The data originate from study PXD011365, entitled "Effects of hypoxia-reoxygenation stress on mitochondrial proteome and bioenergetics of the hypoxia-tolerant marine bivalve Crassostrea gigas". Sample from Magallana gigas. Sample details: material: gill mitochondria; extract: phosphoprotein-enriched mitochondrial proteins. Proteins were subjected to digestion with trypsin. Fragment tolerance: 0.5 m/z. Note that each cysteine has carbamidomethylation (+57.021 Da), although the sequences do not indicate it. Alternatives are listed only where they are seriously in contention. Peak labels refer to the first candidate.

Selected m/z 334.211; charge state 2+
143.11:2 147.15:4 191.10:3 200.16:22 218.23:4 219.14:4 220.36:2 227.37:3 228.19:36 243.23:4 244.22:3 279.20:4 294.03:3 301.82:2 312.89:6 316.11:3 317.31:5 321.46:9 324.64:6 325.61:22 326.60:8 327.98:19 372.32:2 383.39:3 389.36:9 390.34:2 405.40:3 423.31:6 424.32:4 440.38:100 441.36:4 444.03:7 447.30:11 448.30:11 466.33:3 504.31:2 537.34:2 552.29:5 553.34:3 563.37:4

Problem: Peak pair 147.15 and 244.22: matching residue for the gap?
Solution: The residue matching the gap of 97.07 is proline (P), residue mass 97.05.

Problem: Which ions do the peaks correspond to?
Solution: 147.15 is y1 +K | 244.22 is y2 +P | 440.38 is y4 +PV | 228.19 is b3 +GGL | 424.32 is b5 +PV | 423.31 is y4-NH3 | 200.16 is a3 | 441.36 is y4 isotope

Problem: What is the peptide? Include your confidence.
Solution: GGLPVPK
Assignment confidence: 0.95

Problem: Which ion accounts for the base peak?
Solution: The signal at m/z 440.38 corresponds to y4, namely the last 4 residues (PVPK), charge 1+.